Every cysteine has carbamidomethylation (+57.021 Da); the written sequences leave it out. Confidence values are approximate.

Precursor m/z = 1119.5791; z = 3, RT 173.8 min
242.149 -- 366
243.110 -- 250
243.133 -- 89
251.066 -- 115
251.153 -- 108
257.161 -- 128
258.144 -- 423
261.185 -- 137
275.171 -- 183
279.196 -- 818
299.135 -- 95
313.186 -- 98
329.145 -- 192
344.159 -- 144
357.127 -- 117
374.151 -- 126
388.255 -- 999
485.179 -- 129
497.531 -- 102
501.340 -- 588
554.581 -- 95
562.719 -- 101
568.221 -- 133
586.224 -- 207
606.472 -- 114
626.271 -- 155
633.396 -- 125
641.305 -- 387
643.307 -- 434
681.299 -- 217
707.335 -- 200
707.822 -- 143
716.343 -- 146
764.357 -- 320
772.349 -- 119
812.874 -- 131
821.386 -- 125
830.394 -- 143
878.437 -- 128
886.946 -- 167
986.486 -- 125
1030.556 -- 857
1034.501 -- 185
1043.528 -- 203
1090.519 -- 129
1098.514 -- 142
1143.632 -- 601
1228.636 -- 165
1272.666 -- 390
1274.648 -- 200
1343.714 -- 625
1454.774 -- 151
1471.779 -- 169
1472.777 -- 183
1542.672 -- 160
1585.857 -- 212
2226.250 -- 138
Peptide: QMNQTLQDKTNQIDLLQAEISENQAIIQK with an M+1 precursor, likely, 70% / QMNQTLQDKTN(deam)QIDLLQAEISENQAIIQK, long shot, 10%
Neutral mass: 3355.715 Da (M+1 peak)
Matched peaks for the first candidate: 242.149 -> internal LQ | 243.110 -> internal NQ | 243.133 -> internal EI | 257.161 -> y2-H2O | 258.144 -> y2-NH3 | 275.171 -> y2 | 313.186 -> internal LQA | 329.145 -> internal QAE | 344.159 -> internal NQT | 357.127 -> b3-NH3 | 374.151 -> b3 | 388.255 -> y3 | 485.179 -> b4-NH3 | 501.340 -> y4 | 586.224 -> b5-NH3 | 643.307 -> b11-NH3++ | 707.335 -> b12-NH3++ | 716.343 -> b6 | 821.386 -> b14-NH3++ | 1030.556 -> y9 | 1098.514 -> b19-NH3++ | 1143.632 -> y10 | 1272.666 -> y11 | 1343.714 -> y12 | 1454.774 -> y13-NH3 | 1471.779 -> y13 | 1472.777 -> y13 isotope

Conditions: Sample: Homo sapiens. Recorded for this sample: material: colon mucosa biopsy; clinical group: rheumatoid arthritis, gastrointestinal healthy; method: label-free LC-MS/MS, Q Exactive Plus, positive DDA. enzyme=trypsin. Fragmentation technique: HCD.